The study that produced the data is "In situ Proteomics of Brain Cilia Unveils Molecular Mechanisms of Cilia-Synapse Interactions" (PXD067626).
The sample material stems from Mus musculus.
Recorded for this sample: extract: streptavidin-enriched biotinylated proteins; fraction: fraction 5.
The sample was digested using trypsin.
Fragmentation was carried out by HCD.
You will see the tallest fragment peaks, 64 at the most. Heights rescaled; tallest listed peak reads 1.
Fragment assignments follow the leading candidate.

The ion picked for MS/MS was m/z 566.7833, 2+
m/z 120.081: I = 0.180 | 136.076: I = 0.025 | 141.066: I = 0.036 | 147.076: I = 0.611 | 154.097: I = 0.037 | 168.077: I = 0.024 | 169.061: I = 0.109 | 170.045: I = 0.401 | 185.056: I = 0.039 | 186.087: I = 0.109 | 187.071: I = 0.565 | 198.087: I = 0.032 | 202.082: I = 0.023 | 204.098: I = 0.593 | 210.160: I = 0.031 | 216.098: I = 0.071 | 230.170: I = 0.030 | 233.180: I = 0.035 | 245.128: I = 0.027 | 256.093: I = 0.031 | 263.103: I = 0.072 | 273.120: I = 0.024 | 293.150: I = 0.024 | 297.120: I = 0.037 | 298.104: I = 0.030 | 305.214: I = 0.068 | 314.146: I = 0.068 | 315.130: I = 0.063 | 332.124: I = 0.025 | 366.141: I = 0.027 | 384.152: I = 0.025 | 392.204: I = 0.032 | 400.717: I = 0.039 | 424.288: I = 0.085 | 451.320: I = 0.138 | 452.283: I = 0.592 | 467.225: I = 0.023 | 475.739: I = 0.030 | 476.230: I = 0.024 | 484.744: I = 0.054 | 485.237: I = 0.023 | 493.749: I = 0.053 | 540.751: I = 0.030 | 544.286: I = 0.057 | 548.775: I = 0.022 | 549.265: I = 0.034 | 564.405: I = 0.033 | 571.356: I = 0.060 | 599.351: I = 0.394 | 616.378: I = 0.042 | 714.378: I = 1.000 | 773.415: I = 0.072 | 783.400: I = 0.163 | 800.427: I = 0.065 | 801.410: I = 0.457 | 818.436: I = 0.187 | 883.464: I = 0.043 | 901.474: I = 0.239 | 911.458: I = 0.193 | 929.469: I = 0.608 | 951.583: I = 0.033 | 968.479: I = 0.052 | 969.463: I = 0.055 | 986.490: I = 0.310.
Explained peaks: F immonium at 120.081; y1 at 147.076; y2-H2O at 186.087; y2-NH3 at 187.071; SQ-H2O internal at 198.087; y2 at 204.098; SQ internal at 216.098; FD internal at 263.103; SQG internal at 273.120; cleaved tag at 305.214; y3-H2O at 314.146; y3-NH3 at 315.130; a1 at 424.288; b1 at 452.283; a2 at 571.356; b2 at 599.351; b3 at 714.378; a4 at 773.415; b4-H2O at 783.400; b4 at 801.410; a5 at 901.474; b5-H2O at 911.458; b5 at 929.469; b6-H2O at 968.479; b6-NH3 at 969.463; b6 at 986.490
Candidates:
1) [+304.2071]-FFDSQGQ | 99%
Modified residues: a TMTpro tag on the N-terminus
Share of listed intensity explained: 77%
Bonds covered: 6 of 6
Source protein: Neurofibromin (Nf1, Q04690)
Position in protein: 946-952
Measured neutral mass: 1131.552 Da
Cleavage: one end was not made by the enzyme